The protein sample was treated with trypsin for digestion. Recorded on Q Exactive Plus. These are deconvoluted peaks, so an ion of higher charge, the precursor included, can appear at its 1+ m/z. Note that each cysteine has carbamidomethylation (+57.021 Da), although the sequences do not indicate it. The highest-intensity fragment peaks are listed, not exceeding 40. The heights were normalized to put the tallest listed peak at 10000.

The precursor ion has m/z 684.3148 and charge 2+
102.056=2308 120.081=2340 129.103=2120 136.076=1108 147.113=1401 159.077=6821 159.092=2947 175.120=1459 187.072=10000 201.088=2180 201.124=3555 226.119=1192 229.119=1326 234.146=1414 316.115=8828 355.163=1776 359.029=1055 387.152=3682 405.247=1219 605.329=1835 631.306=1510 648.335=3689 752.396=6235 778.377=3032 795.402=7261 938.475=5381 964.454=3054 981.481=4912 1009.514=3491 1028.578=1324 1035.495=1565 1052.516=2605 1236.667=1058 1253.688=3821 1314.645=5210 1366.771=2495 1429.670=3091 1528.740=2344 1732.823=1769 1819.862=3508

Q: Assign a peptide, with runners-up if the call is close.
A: DAEAWFNEK[Carbamyl]SK
Estimated probability: 0.90

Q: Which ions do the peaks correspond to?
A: 187.072 -> b2, 316.115 -> b3, 795.402 -> y6, 159.077 -> a2, 981.481 -> y7, 648.335 -> y5, 387.152 -> b4, 964.454 -> y7-17, 778.377 -> y6-17, 159.092 -> W immonium, 1052.516 -> y8, 120.081 -> F immonium, 102.056 -> E immonium, 201.088 -> internal-AE, 129.103 -> y1-18, 1035.495 -> y8-17, 631.306 -> y5-17, 234.146 -> y2, 147.113 -> y1, 405.247 -> y3

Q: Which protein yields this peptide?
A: Keratin, type I cytoskeletal 10 (KRT10, P13645, Homo sapiens), residues 335 to 345.

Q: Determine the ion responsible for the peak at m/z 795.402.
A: m/z 795.402 is identified as y6, representing the last 6 residues (FNEKSK), charge 1+.

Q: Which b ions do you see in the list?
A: b2, b3 and b4.